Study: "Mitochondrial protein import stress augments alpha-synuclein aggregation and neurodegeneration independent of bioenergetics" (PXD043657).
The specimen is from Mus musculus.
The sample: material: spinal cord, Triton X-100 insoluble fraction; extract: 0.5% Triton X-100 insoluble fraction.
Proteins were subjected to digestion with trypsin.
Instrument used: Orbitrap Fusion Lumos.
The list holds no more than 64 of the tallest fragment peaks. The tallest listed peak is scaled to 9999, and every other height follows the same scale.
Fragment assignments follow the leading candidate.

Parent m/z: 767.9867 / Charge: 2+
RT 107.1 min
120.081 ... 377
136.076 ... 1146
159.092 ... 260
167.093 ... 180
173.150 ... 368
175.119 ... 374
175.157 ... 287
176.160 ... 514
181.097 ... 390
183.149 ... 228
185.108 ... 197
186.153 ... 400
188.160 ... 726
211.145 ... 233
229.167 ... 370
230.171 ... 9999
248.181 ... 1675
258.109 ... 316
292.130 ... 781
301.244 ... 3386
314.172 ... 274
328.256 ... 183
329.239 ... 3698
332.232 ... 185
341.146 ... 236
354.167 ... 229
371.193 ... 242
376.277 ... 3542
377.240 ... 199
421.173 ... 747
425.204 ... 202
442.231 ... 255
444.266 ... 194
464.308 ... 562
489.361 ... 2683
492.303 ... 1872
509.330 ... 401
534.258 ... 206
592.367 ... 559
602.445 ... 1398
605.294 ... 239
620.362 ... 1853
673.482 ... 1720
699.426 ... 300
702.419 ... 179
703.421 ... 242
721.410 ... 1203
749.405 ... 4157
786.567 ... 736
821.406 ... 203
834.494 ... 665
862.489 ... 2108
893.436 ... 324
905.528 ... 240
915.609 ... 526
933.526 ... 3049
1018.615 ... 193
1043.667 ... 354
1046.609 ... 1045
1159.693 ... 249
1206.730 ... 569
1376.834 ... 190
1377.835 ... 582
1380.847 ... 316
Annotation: y1 at 376.277, y2 at 489.361, y3 at 602.445, y4 at 673.482, y5 at 786.567, y6 at 915.609, y7 at 1043.667, y8 at 1206.730, b1 at 329.239, b2 at 492.303, b3 at 620.362, b4 at 749.405, b5 at 862.489, b6 at 933.526, b7 at 1046.609, b8 at 1159.693, a1 at 301.244, a2 at 464.308, a3 at 592.367, a4 at 721.410, a5 at 834.494, a6 at 905.528, a7 at 1018.615, int QE at 258.109, int YQ at 292.130, int EIA at 314.172, int QEI at 371.193, int YQE at 421.173, int QEIA at 442.231, int YQEI at 534.258, imm Y at 136.076, tag ion at 230.171
Suggested sequence: (tmt)-VYQEIAILK(tmt) (confidence 99%)
PTMs: a TMT 6/10/11-plex tag on the N-terminus and a TMT 6/10/11-plex tag on K9
Molecular formula: C67[13C]8H125N13[15N]2O18
Calculated monoisotopic mass: 1533.9536 Da
Matched intensity: 82%
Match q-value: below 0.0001
Residues the ladder does not order: none